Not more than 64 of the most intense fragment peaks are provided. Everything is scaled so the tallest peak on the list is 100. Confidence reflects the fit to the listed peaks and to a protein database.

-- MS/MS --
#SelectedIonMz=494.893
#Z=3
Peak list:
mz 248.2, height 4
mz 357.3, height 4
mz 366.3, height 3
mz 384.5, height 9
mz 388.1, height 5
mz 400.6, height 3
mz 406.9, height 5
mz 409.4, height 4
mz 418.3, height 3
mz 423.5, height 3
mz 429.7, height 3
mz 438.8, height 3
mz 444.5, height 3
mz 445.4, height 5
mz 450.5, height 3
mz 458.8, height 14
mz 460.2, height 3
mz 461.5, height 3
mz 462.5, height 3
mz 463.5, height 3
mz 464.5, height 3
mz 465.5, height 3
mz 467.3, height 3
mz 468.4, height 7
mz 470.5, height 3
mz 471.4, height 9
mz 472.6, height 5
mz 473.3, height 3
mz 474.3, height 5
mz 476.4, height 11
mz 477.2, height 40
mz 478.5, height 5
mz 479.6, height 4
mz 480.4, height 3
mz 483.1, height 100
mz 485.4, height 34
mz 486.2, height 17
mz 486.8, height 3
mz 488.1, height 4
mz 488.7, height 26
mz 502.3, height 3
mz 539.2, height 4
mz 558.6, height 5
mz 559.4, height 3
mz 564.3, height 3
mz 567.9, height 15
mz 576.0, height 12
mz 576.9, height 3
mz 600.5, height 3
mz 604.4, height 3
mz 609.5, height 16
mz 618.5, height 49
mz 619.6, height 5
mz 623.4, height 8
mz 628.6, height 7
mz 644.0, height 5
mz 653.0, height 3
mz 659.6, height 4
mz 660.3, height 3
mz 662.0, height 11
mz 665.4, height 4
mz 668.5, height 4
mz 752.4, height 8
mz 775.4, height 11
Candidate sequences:
#1 C[Carbamidomethyl]STGTSHSYINAGK, 99%
Modifications: carbamidomethylation on C1; Formula: C60H95N19O23S; Calculated mass: 1481.6569 Da; Bond coverage: 7 of 13; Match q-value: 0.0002; Neutral mass: 1481.657 Da; Residues the ladder does not order: G4-T5, S6-H7, I10-K14
Ion assignments: 618.5 -> y12 2+, 488.7 -> y9 2+, 609.5 -> y12-H2O 2+, 567.9 -> y11 2+, 662.0 -> y13 2+, 752.4 -> y7, 248.2 -> b2, 665.4 -> y6, 502.3 -> y5

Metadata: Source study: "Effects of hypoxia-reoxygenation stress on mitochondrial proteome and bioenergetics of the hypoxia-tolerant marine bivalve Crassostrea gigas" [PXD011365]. Source organism: Magallana gigas. The sample: material: gill mitochondria; extract: phosphoprotein-enriched mitochondrial proteins. Digestion protease: trypsin. The fragment scans are low resolution (about ±0.5 m/z).